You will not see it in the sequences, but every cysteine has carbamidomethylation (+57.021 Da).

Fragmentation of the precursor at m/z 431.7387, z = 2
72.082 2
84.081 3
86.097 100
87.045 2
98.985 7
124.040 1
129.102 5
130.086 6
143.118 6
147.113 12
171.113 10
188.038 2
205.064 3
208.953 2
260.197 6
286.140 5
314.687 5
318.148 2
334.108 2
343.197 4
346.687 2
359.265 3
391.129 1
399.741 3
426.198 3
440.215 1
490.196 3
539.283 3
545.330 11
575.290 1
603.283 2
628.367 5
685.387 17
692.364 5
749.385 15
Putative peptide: LGM[Oxidation]GEVIK
How sure: secure, 99%
Mods: oxidation on M3
Error: -0.2 ppm
Share of listed intensity explained: 90%
Cleavages seen: 6 of 7
Neutral mass: 861.463 Da
Peaks accounted for: immonium V = 72.082, immonium K-17 = 84.081, immonium L/I = 86.097, y1-18 = 129.102, y1-17 = 130.086, a2 = 143.118, y1 = 147.113, b2 = 171.113, int GM[Oxidation] = 205.064, y2 = 260.197, int GEV = 286.140, y6-64(2+) = 314.687, b3 = 318.148, int M[Oxidation]GE = 334.108, y6(2+) = 346.687, y3 = 359.265, int GM[Oxidation]GE = 391.129, precursor-64(2+) = 399.741, b5-64 = 440.215, b6-64 = 539.283, y5 = 545.330, b6 = 603.283, y6-64 = 628.367, y7-64 = 685.387, y6 = 692.364, y7 = 749.385

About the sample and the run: The sample material stems from Chlamydomonas reinhardtii. Conditions of this sample: material: soluble secretome of mating gametes; extract: SDS-PAGE gel slice, tryptic digest. Peptides were generated by digestion with trypsin. Acquired on Orbitrap Fusion.